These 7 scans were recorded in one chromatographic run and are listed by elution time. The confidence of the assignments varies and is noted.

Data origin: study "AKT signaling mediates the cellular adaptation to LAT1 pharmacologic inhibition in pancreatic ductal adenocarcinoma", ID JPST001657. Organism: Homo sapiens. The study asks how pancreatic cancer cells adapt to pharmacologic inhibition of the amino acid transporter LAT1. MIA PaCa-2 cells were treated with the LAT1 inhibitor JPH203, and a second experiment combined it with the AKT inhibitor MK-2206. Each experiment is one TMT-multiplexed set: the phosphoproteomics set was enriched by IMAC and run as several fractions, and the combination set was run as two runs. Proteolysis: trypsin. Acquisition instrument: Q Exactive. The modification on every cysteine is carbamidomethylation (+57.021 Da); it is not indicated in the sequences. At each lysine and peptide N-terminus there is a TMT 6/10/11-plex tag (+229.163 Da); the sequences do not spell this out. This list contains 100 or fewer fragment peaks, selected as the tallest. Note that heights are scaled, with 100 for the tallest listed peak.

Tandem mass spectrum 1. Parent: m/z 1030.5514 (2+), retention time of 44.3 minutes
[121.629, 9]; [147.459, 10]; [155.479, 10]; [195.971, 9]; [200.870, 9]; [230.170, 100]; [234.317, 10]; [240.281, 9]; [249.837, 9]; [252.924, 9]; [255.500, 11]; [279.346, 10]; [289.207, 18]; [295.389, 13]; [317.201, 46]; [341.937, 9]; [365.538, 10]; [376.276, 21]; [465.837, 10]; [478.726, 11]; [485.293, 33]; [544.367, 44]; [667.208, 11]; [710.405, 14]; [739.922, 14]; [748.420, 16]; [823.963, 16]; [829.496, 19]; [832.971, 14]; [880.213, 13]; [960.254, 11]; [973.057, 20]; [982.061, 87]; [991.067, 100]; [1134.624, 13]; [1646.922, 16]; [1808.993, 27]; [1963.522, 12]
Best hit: SPAPGAPTRS[+79.9663]PSTPAK - likely; or SPAPGAPT[+79.9663]RSPSTPAK - long shot
Localization is not certain.
Fragment matches (top candidate):
y1 376.276
y3 544.367
y6 829.496
b1 317.201
b3 485.293
b6 710.405
a1 289.207
whole tag 230.170

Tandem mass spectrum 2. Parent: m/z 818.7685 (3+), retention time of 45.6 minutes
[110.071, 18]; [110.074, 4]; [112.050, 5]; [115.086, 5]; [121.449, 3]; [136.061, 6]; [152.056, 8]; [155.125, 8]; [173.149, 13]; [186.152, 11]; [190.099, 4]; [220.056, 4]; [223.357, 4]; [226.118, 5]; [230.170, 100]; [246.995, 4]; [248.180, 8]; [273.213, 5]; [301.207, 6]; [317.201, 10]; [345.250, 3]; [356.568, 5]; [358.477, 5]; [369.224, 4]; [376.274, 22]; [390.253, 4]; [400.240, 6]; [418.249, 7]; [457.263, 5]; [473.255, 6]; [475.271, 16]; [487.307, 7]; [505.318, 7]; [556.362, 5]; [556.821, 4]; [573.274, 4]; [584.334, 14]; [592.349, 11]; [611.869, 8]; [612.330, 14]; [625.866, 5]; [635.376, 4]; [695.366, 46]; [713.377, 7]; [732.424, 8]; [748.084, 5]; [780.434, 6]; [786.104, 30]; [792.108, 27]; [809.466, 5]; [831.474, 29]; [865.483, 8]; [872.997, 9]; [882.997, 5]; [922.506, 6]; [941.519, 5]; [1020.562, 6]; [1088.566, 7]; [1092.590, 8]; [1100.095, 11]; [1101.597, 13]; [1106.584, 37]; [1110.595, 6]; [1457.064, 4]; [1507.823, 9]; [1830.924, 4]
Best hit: STGHT[+79.9663]PTKPSGSSVSEK - very likely; or STGHTPT[+79.9663]KPSGSSVSEK - long shot
Localization is not certain.
Formula: C93[13C]12H176N24[15N]3O37P; Calculated mass: 2453.2772 Da
Fragment matches (top candidate):
y1 376.274
y2 505.318
y3 592.349
y6 865.483
y7 922.506
y9 1106.584
y10(2+) 732.424
y12(2+) 831.474
b1 317.201
b2 418.249
b3 475.271
b4 612.330
y2-H2O 487.307
y9-H2O 1088.566
y13-H3PO4(2+) 872.997
y14-H3PO4(2+) 941.519
y16-H3PO4(2+) 1020.562
b2-H2O 400.240
b3-H2O 457.263
b5-H3PO4 695.366
b8-H3PO4(2+) 625.866
a2 390.253
a4 584.334
precursor-H3PO4(3+) 786.104
int(PTK) 556.362
immonium H 110.071
whole tag 230.170

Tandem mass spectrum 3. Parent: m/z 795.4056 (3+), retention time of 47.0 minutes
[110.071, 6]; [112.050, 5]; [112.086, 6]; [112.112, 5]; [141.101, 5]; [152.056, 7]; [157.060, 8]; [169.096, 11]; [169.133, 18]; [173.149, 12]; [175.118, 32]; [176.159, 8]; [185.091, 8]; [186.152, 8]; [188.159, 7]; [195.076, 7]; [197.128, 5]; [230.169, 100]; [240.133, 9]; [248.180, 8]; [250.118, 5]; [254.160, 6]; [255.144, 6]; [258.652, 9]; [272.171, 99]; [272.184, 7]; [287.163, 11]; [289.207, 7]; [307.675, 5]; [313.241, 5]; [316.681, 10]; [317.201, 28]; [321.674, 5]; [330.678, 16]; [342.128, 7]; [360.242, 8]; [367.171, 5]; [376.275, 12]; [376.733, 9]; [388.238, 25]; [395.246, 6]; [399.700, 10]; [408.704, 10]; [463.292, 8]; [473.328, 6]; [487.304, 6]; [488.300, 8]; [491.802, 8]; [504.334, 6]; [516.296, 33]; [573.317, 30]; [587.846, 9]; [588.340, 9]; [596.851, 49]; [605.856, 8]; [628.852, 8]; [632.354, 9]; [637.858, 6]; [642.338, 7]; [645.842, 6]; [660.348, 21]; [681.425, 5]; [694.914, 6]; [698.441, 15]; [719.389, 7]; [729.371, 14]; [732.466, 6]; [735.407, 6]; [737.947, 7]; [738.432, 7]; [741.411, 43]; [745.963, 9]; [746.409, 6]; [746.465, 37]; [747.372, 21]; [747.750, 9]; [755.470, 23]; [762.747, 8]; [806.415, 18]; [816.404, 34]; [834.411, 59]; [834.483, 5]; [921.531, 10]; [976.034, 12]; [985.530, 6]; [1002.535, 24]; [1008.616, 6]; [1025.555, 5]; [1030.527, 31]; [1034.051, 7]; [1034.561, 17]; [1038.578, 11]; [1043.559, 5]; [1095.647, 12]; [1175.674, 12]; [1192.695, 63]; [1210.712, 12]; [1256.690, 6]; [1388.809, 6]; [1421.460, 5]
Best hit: SAQGSSSPVPSM[+15.9949]VQKS[+79.9663]PR - near certain
Formula: C91[13C]8H169N26[15N]2O35PS; Calculated mass: 2383.1973 Da
Fragment matches:
y1 175.118
y2 272.171
b1 317.201
b2 388.238
b3 516.296
b4 573.317
b5 660.348
b7 834.411
b9 1030.527
y2-H2O 254.160
y2-NH3 255.144
y6-H3PO4(2+) 463.292
y9-H3PO4 1256.690
y9-H3PO4(2+) 628.852
b5-H2O 642.338
b6-H2O 729.371
b7-H2O 816.404
a1 289.207
a2 360.242
a3 488.300
a5 632.354
a7 806.415
a9 1002.535
precursor-H3PO4(3+) 762.747
immonium R-NH3 112.086
whole tag 230.169

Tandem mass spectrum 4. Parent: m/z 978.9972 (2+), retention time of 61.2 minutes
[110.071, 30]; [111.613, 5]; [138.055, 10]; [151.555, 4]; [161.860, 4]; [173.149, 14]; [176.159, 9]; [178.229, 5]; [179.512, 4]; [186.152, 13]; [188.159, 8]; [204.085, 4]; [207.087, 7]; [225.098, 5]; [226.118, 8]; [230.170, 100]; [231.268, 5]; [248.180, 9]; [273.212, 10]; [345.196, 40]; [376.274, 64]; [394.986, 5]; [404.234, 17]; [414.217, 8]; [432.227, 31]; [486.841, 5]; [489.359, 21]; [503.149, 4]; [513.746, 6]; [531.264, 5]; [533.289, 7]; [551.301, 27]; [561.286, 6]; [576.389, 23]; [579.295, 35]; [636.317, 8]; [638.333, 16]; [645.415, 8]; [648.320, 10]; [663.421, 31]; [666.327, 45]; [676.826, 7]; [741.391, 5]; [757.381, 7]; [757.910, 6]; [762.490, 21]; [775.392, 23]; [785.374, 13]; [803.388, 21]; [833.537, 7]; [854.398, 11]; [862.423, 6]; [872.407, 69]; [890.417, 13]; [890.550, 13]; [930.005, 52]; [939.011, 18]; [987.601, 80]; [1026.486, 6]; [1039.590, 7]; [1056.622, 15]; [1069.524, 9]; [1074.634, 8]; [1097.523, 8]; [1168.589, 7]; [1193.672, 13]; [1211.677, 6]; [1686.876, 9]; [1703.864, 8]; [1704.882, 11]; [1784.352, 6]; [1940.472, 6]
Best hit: DSFSHS[+79.9663]PGAVSSLK - near certain
Formula: C77[13C]8H136N19[15N]2O29P; Calculated mass: 1955.9760 Da
Fragment matches:
y1 376.274
y2 489.359
y3 576.389
y4 663.421
y5 762.490
y7 890.550
y8 987.601
b1 345.196
b2 432.227
b3 579.295
b4 666.327
b5 803.388
y4-H2O 645.415
y9-H3PO4 1056.622
y10-H3PO4 1193.672
y13-H3PO4(2+) 757.910
b2-H2O 414.217
b3-H2O 561.286
b4-H2O 648.320
b5-H2O 785.374
b6-H3PO4 872.407
b8-H3PO4 1026.486
b8-H3PO4(2+) 513.746
b9-H3PO4 1097.523
a2 404.234
a3 551.301
a4 638.333
a5 775.392
precursor-H3PO4(2+) 930.005
int(SH-H2O) 207.087
int(SH) 225.098
int(PGA) 226.118
immonium H 110.071
whole tag 230.170

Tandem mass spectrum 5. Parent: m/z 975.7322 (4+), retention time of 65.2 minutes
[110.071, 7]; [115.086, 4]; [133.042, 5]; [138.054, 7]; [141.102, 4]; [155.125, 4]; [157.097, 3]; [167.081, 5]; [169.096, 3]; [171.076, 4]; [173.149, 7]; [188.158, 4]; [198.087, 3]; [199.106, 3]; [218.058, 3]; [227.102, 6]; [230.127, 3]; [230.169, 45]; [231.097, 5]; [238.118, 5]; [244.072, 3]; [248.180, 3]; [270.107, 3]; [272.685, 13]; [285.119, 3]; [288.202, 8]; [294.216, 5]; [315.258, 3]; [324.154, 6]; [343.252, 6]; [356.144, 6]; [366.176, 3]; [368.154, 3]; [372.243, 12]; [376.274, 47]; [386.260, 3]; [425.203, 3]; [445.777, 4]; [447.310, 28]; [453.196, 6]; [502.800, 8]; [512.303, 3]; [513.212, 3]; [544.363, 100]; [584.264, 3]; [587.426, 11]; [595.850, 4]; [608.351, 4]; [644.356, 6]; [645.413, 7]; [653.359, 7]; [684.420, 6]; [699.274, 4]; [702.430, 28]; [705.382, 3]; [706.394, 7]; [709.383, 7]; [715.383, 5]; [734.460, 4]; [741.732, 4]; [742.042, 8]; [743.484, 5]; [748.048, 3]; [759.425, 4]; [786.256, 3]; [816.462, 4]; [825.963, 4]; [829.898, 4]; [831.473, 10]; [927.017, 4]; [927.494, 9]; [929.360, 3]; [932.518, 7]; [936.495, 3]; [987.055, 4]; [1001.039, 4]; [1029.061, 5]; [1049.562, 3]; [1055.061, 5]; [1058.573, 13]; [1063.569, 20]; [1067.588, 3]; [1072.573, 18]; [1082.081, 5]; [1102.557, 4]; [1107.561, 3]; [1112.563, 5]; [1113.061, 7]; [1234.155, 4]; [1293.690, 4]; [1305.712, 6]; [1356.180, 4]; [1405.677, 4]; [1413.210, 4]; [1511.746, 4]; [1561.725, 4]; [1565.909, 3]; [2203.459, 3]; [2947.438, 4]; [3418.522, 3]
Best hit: KSS[+79.9663]FNVSDVARPEAAGSPPEEGGCTEGTPAK - likely; or KS[+79.9663]SFNVSDVARPEAAGSPPEEGGCTEGTPAK - long shot
Localization is not certain.
Fragment matches (top candidate):
y1 376.274
y2 447.310
y3 544.363
y3(2+) 272.685
y4 645.413
y5 702.430
y6 831.473
y7 932.518
y13 1561.725
y14(2+) 829.898
b1 587.426
b1(2+) 294.216
b5 1102.557
b17(3+) 748.048
y5-H2O 684.420
b3-H3PO4 743.484
b3-H3PO4(2+) 372.243
b4-H3PO4(2+) 445.777
b5-H3PO4(2+) 502.800
b7-H3PO4(2+) 595.850
b8-H3PO4 1305.712
b8-H3PO4(2+) 653.359
b11-H3PO4(2+) 816.462
b16-H3PO4(2+) 1029.061
b17-H3PO4(2+) 1072.573
b17-H2O(2+) 1112.563
b20-H3PO4(2+) 1234.155
int(PA-CO) 141.102
int(PA) 169.096
int(TP) 199.106
int(GC) 218.058
int(PE) 227.102
int(TE) 231.097
int(PPE) 324.154
int(PEE) 356.144
int(PPEE) 453.196
immonium C(cam) 133.042
whole tag 230.169
b17-H2O(2+)+i 1113.061

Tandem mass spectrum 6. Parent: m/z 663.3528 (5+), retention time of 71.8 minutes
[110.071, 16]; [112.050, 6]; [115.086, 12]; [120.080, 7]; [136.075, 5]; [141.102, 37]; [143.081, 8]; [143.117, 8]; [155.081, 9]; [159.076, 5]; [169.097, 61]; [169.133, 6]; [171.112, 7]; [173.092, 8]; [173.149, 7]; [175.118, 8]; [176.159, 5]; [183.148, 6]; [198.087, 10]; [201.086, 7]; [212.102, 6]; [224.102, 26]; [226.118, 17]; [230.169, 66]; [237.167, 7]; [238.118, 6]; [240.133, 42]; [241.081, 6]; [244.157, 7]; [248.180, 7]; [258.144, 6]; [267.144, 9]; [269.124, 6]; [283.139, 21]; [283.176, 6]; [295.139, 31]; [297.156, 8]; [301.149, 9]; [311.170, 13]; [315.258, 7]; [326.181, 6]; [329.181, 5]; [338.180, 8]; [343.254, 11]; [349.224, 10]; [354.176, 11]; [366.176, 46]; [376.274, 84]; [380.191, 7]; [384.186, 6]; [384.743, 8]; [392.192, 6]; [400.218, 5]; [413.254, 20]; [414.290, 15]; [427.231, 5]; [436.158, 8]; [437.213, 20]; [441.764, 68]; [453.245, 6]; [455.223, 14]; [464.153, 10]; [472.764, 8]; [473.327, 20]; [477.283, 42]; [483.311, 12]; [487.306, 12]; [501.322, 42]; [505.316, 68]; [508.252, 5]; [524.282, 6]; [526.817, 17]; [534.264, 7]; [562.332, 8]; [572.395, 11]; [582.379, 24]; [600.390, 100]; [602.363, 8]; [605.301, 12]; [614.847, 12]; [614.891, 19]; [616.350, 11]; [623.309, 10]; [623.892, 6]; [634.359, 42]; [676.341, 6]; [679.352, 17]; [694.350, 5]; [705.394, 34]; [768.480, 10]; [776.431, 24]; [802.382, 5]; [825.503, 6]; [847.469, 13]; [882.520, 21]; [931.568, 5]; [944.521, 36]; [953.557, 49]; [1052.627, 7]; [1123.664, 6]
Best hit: LASVPAGGAVAVS[+79.9663]AAPGSAAPAAGSAPAAAEEK - toss-up; or LASVPAGGAVAVSAAPGS[+79.9663]AAPAAGSAPAAAEEK - long shot; or LASVPAGGAVAVSAAPGSAAPAAGS[+79.9663]APAAAEEK - long shot
Localization is not certain.
Fragment matches (top candidate):
y1 376.274
y2 505.316
y3 634.359
y4 705.394
y5 776.431
y6 847.469
y7 944.521
y7(2+) 472.764
b1 343.254
b2 414.290
b3 501.322
b4 600.390
b6 768.480
b7 825.503
b8 882.520
b9 953.557
b10 1052.627
b11 1123.664
y2-H2O 487.306
y2-H2O(2+) 244.157
y3-H2O 616.350
b3-H2O 483.311
b4-H2O 582.379
a1 315.258
a3 473.327
a4 572.395
int(AA-CO) 115.086
int(PA-CO) 141.102
int(AA) 143.081
int(AV-CO) 143.117
int(PG) 155.081
int(AS) 159.076
int(PA) 169.097
int(AV) 171.112
int(AE-CO) 173.092
int(AE) 201.086
int(PAG) 226.118
int(AAP) 240.133
int(ASV) 258.144
int(PAGG) 283.139
int(AAPG) 297.156
int(AAPA) 311.170
int(PAGGA) 354.176
int(PGSAA) 384.186
int(PAGGAV) 453.245
int(PAAGSA) 455.223
whole tag 230.169

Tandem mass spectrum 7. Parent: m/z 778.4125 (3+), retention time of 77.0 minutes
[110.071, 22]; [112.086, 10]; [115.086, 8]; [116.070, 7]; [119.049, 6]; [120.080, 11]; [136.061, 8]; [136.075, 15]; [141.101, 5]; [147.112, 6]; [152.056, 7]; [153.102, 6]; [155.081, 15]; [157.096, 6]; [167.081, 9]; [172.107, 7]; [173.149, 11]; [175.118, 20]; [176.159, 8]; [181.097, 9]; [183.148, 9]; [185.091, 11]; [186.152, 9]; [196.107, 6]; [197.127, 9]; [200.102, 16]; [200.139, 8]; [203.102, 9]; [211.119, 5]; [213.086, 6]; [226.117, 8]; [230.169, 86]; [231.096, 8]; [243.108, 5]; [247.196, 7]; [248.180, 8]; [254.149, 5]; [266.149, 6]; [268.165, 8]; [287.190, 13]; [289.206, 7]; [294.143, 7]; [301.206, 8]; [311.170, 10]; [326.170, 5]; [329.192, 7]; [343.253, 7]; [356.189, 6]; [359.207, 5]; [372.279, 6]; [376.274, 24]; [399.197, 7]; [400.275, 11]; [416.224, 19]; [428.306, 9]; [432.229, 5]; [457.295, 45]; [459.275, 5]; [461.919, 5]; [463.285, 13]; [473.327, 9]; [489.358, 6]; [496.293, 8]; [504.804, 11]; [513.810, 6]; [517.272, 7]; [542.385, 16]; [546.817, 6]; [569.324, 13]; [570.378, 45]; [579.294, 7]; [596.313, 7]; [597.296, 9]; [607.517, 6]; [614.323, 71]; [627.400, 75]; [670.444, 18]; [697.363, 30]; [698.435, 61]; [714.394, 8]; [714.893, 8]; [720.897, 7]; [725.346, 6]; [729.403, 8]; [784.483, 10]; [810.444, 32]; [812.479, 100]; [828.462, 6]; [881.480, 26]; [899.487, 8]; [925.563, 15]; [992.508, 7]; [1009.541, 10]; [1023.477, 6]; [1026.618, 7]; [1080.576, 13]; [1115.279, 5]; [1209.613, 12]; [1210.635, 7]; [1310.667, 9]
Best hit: GLGLGANLTEAQALT[+79.9663]PTGPSR - very likely
Formula: C94[13C]4H167N27[15N]O35P; Calculated mass: 2332.1991 Da
Fragment matches:
y1 175.118
y3 359.207
y4 416.224
y5 517.272
y6 614.323
b1 287.190
b2 400.275
b3 457.295
b4 570.378
b5 627.400
b6 698.435
b7 812.479
b8 925.563
b9 1026.618
y4-NH3 399.197
y4-NH3(2+) 200.102
y6-H2O 596.313
y6-NH3 597.296
y7-H3PO4 697.363
y8-H3PO4 810.444
y9-H3PO4 881.480
y10-H3PO4 1009.541
y11-H3PO4 1080.576
y12-H3PO4 1209.613
y13-H3PO4 1310.667
a2 372.279
a4 542.385
a6 670.444
a7 784.483
int(GP) 155.081
int(PS-CO) 157.096
int(PS-H2O) 167.081
int(PS) 185.091
int(TE-CO) 203.102
int(TE-H2O) 213.086
int(TE) 231.096
int(GAN) 243.108
int(LGAN) 356.189
immonium R-NH3 112.086
whole tag 230.169